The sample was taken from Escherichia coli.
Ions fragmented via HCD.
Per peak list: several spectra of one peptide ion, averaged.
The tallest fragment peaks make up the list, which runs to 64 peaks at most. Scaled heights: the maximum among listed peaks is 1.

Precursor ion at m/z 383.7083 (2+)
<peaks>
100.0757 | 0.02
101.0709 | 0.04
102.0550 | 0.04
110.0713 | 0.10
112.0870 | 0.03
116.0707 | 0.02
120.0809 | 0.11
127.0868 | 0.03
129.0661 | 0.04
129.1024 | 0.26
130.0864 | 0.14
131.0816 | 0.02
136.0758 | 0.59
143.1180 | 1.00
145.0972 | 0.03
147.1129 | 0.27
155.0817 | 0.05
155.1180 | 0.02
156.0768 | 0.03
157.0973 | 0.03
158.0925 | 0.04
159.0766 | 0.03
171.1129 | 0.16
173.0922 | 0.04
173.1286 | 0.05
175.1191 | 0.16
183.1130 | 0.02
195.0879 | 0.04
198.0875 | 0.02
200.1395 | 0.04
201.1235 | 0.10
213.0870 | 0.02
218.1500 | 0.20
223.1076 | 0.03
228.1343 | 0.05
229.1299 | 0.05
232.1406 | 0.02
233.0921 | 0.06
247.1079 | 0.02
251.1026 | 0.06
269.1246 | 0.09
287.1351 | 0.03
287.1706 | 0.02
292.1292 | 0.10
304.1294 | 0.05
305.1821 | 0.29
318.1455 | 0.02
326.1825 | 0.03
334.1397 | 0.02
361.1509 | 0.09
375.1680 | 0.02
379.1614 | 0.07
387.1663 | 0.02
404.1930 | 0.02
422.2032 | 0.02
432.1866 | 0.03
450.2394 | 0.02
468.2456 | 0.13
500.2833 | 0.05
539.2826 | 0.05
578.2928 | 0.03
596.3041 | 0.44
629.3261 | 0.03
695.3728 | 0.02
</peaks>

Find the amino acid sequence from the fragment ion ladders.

With a charge of 2+, the precursor at m/z 383.7083 amounts to 765.402 Da as a neutral molecule.

The y series goes from the C-terminus, and its starting value is water plus a proton (19.018):
y1 147.1129: +128.0951 = K
y2 218.1500: +71.0371 = A
y3 305.1821: +87.0321 = S
y4 468.2456: +163.0635 = Y
y5 539.2826: +71.0370 = A
y6 596.3041: +57.0215 = G
y7 695.3728: +99.0687 = V
Final y -> MH+: 71.04 = A

The b ladder begins at 1.007 (a proton) and is read from the N-terminus:
b2 171.1129: +170.1056 = a gap consistent with A + V, or G + L/I
b3 228.1343: +57.0214 = G

The spectrum is assigned to AVGAYSAK, calculated mass 765.402 Da.

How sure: 99%
Explained peaks: 101.0709 is GA-CO internal, 129.0661 is GA internal, 129.1024 is y1-H2O, 130.0864 is y1-NH3, 131.0816 is SA-CO internal, 136.0758 is Imm-Y, 143.1180 is a2, 147.1129 is y1, 157.0973 is VG internal, 159.0766 is SA internal, 171.1129 is b2, 200.1395 is a3, 201.1235 is y2-NH3, 218.1500 is y2, 223.1076 is YS-CO internal, 228.1343 is b3, 233.0921 is YS-H2O internal, 251.1026 is YS internal, 287.1706 is y3-H2O, 292.1292 is GAY internal, 305.1821 is y3, 379.1614 is GAYS internal, 450.2394 is y4-H2O, 468.2456 is y4, 539.2826 is y5, 578.2928 is y6-H2O, 596.3041 is y6, 695.3728 is y7